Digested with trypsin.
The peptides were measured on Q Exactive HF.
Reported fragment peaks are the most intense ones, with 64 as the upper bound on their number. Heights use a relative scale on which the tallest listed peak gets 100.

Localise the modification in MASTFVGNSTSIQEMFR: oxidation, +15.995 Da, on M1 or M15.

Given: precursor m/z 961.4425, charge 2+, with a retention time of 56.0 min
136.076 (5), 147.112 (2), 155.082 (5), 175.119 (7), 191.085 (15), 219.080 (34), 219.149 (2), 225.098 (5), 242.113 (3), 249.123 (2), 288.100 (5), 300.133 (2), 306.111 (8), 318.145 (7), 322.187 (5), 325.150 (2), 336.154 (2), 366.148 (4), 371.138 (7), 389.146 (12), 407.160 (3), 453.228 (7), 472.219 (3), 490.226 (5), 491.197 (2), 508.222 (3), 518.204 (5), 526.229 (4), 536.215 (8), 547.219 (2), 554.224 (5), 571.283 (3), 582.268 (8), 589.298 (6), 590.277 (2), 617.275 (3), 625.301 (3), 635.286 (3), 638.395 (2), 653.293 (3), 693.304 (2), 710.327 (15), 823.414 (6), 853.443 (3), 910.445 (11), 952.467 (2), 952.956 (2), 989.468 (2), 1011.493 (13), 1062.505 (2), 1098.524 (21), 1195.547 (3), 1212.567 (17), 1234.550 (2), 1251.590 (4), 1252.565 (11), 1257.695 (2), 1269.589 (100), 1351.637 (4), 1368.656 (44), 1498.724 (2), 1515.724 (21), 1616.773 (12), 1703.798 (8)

Modified at M1: M(+15.99)ASTFVGNSTSIQEMFR. The signal assigned to b2 at 219.080, y11 at 1269.589 and y12 at 1368.656 is compatible with M1 and not with M15.

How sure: 0.99
Identified fragments: [(1269.589, "y11"), (1368.656, "y12"), (219.080, "b2"), (1515.724, "y13"), (1098.524, "y9"), (1212.567, "b12"), (191.085, "a2"), (1011.493, "y8"), (389.146, "b4-H2O"), (1616.773, "y14"), (910.445, "y7"), (1252.565, "y11-NH3"), (1703.798, "y15"), (536.215, "b5-H2O"), (306.111, "b3"), (582.268, "y4"), (175.119, "y1"), (318.145, "STF-H2O internal"), (453.228, "y3"), (823.414, "y6"), (589.298, "b6-CH4SO"), (288.100, "b3-H2O"), (155.082, "b2-CH4SO"), (322.187, "y2"), (554.224, "b5"), (490.226, "b5-CH4SO"), (1251.590, "y11-H2O"), (1351.637, "y12-NH3"), (526.229, "a5"), (653.293, "b6"), (407.160, "b4"), (242.113, "b3-CH4SO"), (625.301, "a6"), (249.123, "TF internal"), (336.154, "STF internal"), (693.304, "y5-NH3")]